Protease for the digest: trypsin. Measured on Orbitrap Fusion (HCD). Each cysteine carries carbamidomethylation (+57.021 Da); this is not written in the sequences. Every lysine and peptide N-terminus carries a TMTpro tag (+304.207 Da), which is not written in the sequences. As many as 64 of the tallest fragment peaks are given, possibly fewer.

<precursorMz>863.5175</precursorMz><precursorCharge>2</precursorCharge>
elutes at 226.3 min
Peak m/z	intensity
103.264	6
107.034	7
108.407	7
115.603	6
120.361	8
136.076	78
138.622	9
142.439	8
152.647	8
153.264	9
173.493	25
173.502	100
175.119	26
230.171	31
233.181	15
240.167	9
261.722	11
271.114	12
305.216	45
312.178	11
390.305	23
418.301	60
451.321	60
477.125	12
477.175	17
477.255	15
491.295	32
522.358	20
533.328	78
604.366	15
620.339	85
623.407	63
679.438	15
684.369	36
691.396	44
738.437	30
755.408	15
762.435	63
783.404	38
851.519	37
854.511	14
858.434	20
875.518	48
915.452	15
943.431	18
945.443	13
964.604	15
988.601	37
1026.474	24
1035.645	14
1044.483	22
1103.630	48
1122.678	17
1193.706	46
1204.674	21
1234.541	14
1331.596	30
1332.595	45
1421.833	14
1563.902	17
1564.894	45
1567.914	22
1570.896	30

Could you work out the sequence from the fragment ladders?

Precursor (2+) at m/z 863.5175: neutral mass 1725.020 Da.

With water plus a proton (19.018) as the starting point, the y ladder from the C-terminus reads:
y1 451.321: +432.303 = K(+304.21)
y2 522.358: +71.037 = A
y3 623.407: +101.049 = T
y4 738.437: +115.030 = D
y5 851.519: +113.082 = L/I
y6 964.604: +113.085 = L/I
y7 1035.645: +71.041 = A
y8 1122.678: +87.033 = S
y9 1193.706: +71.028 = A
Difference between MH+ and the last y ion: 532.32 = a gap, perhaps D + L/I, or E + V, after taking off the terminal +304.21

With a proton (1.007) as the starting point, the b ladder from the N-terminus reads:
b1 418.301: +417.294 = L/I with the terminal +304.21
b2 533.328: +115.027 = D
b3 604.366: +71.038 = A
b4 691.396: +87.030 = S
b5 762.435: +71.039 = A
b6 875.518: +113.083 = L/I
b7 988.601: +113.083 = L/I
b8 1103.630: +115.029 = D
b9 1204.674: +101.044 = T
Gap from the last b ion to MH+ - H2O: 503.34 = a gap, perhaps A + K(+304.21)

Assigned peptide LDASAILDTAK, theoretical mass 1725.017 Da. The steps do not tell L from I, so the letters chosen there are not shown by the ladders.

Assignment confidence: 0.99
Identified fragments:
533.33 → b(2)
623.41 → y(3)
762.44 → b(5)
451.32 → y(1)
418.30 → b(1)
875.52 → b(6)
1103.63 → b(8)
1193.71 → y(9)
305.22 → intact tag
691.40 → b(4)
988.60 → b(7)
851.52 → y(5)
738.44 → y(4)
390.31 → a(1)
1204.67 → b(9)
522.36 → y(2)
1122.68 → y(8)
604.37 → b(3)
964.60 → y(6)
854.51 → precursor-18^2
1035.65 → y(7)